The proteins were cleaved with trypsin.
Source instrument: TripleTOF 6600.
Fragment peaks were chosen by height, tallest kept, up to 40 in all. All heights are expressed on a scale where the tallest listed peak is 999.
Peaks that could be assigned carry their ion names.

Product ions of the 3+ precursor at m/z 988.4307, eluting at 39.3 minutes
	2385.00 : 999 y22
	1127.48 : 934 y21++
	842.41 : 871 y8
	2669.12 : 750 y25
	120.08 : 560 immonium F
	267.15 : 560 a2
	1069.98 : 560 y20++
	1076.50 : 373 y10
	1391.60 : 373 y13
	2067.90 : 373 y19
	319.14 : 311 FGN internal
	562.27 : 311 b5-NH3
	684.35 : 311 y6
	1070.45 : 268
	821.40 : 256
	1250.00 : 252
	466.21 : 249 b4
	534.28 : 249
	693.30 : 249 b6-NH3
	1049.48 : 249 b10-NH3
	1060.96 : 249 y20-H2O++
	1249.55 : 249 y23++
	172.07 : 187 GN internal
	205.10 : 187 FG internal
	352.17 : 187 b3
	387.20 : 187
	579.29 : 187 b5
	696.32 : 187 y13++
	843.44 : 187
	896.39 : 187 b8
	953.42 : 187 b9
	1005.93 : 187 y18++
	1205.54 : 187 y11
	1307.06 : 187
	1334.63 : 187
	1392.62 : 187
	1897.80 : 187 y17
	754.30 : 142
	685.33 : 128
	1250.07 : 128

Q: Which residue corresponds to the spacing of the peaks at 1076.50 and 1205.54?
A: The spacing of 129.04 matches glutamate (E), whose residue mass is 129.04.

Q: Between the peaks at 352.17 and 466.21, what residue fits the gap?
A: The gap equals 114.04 and corresponds to asparagine (N), which has a residue mass of 114.04.

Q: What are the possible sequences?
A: FFGNLMDAGLC(cam)SVC(cam)GEESFGTGSDHIR
Assignment confidence: 99%